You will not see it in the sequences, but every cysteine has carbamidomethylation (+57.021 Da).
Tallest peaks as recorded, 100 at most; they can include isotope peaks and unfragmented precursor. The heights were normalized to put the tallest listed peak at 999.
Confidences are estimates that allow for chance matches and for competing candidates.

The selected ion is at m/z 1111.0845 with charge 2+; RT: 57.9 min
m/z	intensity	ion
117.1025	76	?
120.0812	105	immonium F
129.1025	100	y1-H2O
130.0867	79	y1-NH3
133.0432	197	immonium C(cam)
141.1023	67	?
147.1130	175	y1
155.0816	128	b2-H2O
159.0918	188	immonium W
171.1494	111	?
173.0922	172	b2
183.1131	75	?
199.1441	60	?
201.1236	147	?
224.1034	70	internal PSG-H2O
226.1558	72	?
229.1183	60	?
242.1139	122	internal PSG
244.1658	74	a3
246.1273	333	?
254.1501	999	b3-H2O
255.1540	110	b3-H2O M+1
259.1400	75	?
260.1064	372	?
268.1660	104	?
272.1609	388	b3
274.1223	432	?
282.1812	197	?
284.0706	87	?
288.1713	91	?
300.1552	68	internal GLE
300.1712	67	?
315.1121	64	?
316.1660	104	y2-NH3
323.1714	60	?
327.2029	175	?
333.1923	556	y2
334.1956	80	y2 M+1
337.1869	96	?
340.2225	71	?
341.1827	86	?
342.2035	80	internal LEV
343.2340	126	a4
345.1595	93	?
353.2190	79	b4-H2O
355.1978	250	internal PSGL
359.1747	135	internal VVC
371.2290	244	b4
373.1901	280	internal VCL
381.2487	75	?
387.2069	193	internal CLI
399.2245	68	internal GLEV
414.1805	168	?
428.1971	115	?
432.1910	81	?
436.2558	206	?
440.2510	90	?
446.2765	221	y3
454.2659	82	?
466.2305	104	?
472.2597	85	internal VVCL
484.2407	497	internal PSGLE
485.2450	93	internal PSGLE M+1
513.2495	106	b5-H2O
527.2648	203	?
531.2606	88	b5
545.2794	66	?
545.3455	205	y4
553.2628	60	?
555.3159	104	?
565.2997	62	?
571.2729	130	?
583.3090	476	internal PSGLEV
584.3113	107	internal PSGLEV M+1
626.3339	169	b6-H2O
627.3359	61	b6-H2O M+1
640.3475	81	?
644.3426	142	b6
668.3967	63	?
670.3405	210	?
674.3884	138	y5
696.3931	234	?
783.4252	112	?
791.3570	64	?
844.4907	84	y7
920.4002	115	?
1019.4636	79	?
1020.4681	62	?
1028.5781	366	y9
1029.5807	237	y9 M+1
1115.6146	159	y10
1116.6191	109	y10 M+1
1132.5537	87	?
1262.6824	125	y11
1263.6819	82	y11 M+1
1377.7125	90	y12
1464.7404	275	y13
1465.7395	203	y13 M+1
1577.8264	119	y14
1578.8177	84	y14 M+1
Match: ATVVCLISDFSPSGLEVIWK
Match probability: 99%
Molecular formula: C102H161N23O30S
Neutral mass: 2220.154 Da
Residues the ladder does not order: A1-T2, P12-S13, G14-L15

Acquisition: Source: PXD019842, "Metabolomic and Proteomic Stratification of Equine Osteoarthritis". Organism(s): Equus caballus. Conditions of this sample: material: synovial fluid; extract: native (no depletion). Cleavage enzyme: trypsin. The measurements were made on Q Exactive.